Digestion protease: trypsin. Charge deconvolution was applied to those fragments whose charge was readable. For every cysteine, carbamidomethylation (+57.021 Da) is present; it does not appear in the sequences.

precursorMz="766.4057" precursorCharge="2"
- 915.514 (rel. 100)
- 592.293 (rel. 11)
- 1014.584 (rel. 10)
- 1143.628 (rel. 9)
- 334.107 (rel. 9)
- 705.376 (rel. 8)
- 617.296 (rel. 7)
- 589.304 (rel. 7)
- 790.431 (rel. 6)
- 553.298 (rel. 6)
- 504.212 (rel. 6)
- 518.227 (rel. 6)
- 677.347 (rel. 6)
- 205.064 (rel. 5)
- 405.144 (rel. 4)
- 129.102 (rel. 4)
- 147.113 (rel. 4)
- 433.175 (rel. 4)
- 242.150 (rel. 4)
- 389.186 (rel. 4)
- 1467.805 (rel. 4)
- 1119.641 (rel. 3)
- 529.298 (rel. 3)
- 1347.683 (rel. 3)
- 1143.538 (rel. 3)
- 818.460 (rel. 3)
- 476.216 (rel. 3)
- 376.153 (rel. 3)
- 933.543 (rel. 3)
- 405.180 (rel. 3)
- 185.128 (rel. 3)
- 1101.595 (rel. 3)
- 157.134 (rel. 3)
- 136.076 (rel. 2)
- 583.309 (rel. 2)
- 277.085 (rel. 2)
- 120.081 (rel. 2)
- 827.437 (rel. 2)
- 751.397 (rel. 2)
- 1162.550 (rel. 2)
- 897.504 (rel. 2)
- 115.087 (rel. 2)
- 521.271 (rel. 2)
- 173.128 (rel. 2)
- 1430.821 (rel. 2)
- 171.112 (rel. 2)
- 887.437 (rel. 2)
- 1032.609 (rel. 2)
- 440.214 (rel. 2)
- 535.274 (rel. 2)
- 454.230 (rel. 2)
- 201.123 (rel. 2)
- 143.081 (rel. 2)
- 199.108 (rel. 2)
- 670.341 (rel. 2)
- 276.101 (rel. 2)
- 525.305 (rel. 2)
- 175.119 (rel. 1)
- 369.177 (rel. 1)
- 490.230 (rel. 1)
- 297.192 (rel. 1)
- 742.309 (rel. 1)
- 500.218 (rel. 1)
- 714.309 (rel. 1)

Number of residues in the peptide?
Residues: 15.

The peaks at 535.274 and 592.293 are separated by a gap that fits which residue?
Observed 57.019, residue mass 57.021, matched to glycine (G).

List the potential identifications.
LAGM(ox)EVPIIGSDSVK
Certainty: 99%
Alternatives: none in contention

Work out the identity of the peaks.
129.10 y1-18, 147.11 y1, 157.13 a2, 171.11 internal-IG, 185.13 b2, 205.06 internal-GM(ox), 242.15 b3, 276.10 internal-AGM(ox), 277.09 internal-M(ox)E, 334.11 internal-GM(ox)E, 376.15 internal-M(ox)EV, 389.19 b4, 405.14 internal-AGM(ox)E, 433.18 internal-GM(ox)EV, 454.23 b5-64, 490.23 a5, 500.22 b5-18, 518.23 b5, 535.27 y5, 553.30 b6-64, 583.31 internal-PIIGSD, 589.30 a6, 592.29 y6, 617.30 b6, 705.38 y7, 818.46 y8, 827.44 b8, 897.50 y9-18, 915.51 y9, 933.54 b10-64, 1014.58 y10, 1143.63 y11, 1347.68 y13

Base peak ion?
You are looking at y9 at m/z 915.514, which corresponds to the last 9 residues (PIIGSDSVK), charge 1+.

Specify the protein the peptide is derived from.
Nuclear pore complex protein NUP160 homolog isoform X1 (LOC104225265, A0A1U7WDK3, Nicotiana sylvestris), residues 7 to 21; it is shared, with other genes numbering 4.

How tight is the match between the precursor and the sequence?
Using the theoretical m/z of 766.4054, one obtains an error of +0.3 ppm.